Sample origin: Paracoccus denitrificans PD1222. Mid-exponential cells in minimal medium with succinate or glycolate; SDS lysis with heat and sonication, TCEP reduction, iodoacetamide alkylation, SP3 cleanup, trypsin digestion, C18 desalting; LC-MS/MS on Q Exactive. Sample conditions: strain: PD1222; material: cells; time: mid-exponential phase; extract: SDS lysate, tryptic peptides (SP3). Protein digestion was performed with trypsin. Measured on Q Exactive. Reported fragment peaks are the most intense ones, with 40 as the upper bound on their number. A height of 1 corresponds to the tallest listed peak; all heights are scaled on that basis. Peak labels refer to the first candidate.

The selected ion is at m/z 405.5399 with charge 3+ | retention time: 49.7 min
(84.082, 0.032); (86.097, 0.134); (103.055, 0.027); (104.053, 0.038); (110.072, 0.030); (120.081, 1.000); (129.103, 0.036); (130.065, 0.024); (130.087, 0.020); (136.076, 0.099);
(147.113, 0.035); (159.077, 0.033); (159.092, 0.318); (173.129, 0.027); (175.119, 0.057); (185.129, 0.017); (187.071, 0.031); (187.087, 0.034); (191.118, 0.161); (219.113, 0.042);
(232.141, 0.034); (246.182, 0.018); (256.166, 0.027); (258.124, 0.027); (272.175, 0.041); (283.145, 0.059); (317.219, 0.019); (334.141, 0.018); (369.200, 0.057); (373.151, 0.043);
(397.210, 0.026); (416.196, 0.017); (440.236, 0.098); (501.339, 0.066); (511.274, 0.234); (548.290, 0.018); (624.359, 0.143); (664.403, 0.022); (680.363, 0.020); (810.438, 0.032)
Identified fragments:
- 175.119: y1
- 232.141: y2
- 369.200: y3
- 440.236: y4
- 511.274: y5
- 624.359: y6
- 810.438: y7
- 219.113: b2
- 334.141: b3
- 397.210: y7-NH3²⁺
- 191.118: a2
- 159.077: int AD-CO
- 185.129: int LA
- 187.071: int AD
- 256.166: int LAA
- 258.124: int AW
- 373.151: int DAW
- 86.097: immonium L/I
- 110.072: immonium H
- 120.081: immonium F
- 159.092: immonium W
Interpretation: FADAWLAAHGR, very high, 99%
Mods: none
Molecular formula: C56H79N17O14
Calculated mass: 1213.5992 Da
Organism: Paracoccus denitrificans